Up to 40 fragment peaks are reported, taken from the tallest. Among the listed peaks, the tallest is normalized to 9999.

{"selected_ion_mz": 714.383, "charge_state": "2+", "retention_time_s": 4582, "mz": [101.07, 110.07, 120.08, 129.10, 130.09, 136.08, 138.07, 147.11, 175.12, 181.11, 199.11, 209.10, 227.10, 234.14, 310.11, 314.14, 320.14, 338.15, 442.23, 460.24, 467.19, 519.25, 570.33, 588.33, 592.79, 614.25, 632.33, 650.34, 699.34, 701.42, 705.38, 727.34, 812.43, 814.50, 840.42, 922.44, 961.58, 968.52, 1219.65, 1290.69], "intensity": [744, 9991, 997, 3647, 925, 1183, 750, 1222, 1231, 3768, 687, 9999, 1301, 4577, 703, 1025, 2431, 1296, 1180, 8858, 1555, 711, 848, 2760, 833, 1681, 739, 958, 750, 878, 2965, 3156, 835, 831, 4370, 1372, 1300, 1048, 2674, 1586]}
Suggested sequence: HAEEFLIKPESK, confident, 99%
PTMs: none; Chemical formula: C65H102N16O20; Monoisotopic mass: 1426.7456 Da; Matched intensity: 91%; Protein match: H/ACA ribonucleoprotein complex subunit DKC1 (DKC1, O60832); Protein's organism: Homo sapiens; Measured neutral mass: 1426.751 Da
Peak annotations: immonium H 110.07, immonium F 120.08, y1-H2O 129.10, y1-NH3 130.09, y1 147.11, a2 181.11, internal PE-CO 199.11, b2 209.10, internal PE 227.10, y2 234.14, internal PES 314.14, b3-H2O 320.14, b3 338.15, y4-H2O 442.23, y4 460.24, b4 467.19, internal EEFL 519.25, y5-H2O 570.33, y5 588.33, b5 614.25, b11-H2O²⁺ 632.33, a6 699.34, y6 701.42, precursor-H2O²⁺ 705.38, b6 727.34, a7 812.43, y7 814.50, b7 840.42, y8 961.58, b8 968.52, y10 1219.65, y11 1290.69

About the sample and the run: The sample was obtained from Homo sapiens. Experimental condition: material: peripheral blood mononuclear cell nuclear extract; treatment: none (nuclear proteome); extract: nuclear extract, FASP digest; method: label-free, UPS2 spike-in. Fragmentation: HCD.